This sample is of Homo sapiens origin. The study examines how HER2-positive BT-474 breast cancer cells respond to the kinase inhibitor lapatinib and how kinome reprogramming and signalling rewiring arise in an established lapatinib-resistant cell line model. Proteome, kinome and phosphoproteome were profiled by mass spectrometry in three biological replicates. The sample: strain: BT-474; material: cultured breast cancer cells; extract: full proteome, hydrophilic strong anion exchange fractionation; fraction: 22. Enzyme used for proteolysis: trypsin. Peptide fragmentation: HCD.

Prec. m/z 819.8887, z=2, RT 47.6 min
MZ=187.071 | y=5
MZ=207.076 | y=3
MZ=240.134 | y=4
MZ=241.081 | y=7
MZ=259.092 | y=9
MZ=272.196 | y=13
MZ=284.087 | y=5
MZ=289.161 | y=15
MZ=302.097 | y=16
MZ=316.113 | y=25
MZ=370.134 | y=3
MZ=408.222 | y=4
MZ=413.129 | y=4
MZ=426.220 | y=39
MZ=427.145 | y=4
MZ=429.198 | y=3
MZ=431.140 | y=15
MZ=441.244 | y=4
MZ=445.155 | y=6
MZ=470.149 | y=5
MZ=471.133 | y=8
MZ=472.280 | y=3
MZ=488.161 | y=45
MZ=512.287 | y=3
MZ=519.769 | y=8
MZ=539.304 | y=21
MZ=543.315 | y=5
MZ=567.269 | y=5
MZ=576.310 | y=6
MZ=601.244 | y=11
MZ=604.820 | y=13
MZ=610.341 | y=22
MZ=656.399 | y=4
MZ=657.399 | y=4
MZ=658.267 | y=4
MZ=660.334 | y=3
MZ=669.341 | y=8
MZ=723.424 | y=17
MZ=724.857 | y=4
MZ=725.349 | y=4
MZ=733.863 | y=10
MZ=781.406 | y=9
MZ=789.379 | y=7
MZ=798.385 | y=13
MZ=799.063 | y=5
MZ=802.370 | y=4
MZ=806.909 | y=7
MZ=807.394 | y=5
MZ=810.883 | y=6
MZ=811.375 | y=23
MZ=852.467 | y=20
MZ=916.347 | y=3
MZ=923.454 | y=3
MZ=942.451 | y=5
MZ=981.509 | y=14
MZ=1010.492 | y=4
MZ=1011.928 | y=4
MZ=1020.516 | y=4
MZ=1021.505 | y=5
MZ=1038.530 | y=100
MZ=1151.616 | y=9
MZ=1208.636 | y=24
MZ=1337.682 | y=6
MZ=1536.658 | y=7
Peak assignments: 289.161 y2 | 426.220 y3 | 539.304 y4 | 610.341 y5 | 723.424 y6 | 852.467 y7 | 981.509 y8 | 1038.530 y9 | 519.769 y9²⁺ | 1151.616 y10 | 576.310 y10²⁺ | 1208.636 y11 | 604.820 y11²⁺ | 1337.682 y12 | 669.341 y12²⁺ | 733.863 y13²⁺ | 302.097 b2 | 431.140 b3 | 488.161 b4 | 601.244 b5 | 658.267 b6 | 916.347 b8 | 1020.516 y9-H2O | 1021.505 y9-NH3 | 660.334 y12-H2O²⁺ | 724.857 y13-H2O²⁺ | 725.349 y13-NH3²⁺ | 284.087 b2-H2O | 413.129 b3-H2O | 470.149 b4-H2O | 810.883 parent-H2O²⁺ | 811.375 parent-NH3²⁺ | 187.071 EG internal | 241.081 EE-H2O internal | 259.092 EE internal | 316.113 EEG internal | 429.198 EEGI internal
Peptide: [+43.0058]-EEEGIGEELAIHNR
Chance of being right: 99%
Also possible: none in contention
Elemental formula: C67H107N21O27 | Calculated mass: 1637.7645 Da | Backbone bonds with an ion: 12 of 13 | Organism: Homo sapiens | Neutral mass: 1637.763 Da